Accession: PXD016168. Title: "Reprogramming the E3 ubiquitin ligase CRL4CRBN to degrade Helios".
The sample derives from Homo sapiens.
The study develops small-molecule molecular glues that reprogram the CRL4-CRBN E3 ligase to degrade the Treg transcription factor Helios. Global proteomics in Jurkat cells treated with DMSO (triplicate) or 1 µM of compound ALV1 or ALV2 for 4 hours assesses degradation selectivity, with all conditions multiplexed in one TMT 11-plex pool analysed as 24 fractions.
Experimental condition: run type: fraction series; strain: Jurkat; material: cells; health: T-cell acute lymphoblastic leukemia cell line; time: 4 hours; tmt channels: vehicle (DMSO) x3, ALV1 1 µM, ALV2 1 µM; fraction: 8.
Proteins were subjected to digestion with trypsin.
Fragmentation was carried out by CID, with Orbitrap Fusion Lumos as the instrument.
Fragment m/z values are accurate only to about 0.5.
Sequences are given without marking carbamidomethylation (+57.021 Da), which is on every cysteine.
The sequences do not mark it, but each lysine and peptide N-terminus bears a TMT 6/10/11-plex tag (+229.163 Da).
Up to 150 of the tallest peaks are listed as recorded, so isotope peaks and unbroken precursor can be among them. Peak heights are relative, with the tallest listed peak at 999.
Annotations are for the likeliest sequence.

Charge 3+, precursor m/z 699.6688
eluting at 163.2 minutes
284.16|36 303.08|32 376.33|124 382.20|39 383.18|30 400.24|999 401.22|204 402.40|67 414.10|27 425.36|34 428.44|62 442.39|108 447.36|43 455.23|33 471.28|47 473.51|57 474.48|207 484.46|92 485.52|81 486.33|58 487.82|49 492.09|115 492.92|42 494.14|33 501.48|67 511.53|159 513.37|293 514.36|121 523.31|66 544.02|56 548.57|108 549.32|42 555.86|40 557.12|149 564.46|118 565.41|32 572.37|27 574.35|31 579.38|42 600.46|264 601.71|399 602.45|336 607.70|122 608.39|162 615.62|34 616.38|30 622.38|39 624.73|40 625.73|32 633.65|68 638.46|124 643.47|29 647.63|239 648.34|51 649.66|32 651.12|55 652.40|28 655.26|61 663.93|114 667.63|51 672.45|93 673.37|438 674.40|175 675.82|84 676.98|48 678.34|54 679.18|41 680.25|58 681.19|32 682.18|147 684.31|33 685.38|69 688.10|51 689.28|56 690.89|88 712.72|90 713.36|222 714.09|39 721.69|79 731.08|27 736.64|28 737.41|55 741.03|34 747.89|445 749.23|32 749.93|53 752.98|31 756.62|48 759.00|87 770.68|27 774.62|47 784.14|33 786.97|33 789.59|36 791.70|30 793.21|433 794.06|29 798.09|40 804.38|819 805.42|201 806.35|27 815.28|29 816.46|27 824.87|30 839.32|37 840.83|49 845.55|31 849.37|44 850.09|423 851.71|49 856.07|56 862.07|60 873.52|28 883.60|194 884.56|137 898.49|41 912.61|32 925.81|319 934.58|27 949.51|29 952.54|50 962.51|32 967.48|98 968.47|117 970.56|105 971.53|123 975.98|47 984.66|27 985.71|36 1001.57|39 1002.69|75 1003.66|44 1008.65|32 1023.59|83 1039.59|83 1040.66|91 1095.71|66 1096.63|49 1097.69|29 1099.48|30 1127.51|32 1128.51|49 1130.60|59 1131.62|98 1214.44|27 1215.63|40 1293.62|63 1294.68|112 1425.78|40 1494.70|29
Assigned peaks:
400.24	y3
401.22	y3 isotope
442.39	b5 2+
471.28	b2
484.46	y7 2+
513.37	y4
514.36	y4 isotope
564.46	y8 2+
572.37	a3
600.46	b3
607.70	y9 2+
638.46	b8-H2O 2+
647.63	b8 2+
673.37	y5
674.40	y5 isotope
712.72	b9 2+
793.21	b10 2+
804.38	y6
805.42	y6 isotope
883.60	b5
884.56	b5 isotope
952.54	b6-H2O
967.48	y7
970.56	b6
1127.51	y8
1130.60	b7
1293.62	b8
ID: LQEPWSCYMCLPQR
Confidence: 99%
Theoretical neutral mass: 2095.9845 Da; Mass error: +0.1 ppm; Matched intensity: 40%; Bonds covered: 9 of 13; Protein match: DNA (cytosine-5)-methyltransferase 3B (DNMT3B, Q9UBC3); Protein positions: 518-531; Species: Homo sapiens; Observed mass: 2095.985 Da; Order not shown by the fragments: L1-Q2, P4-W5, P12-R14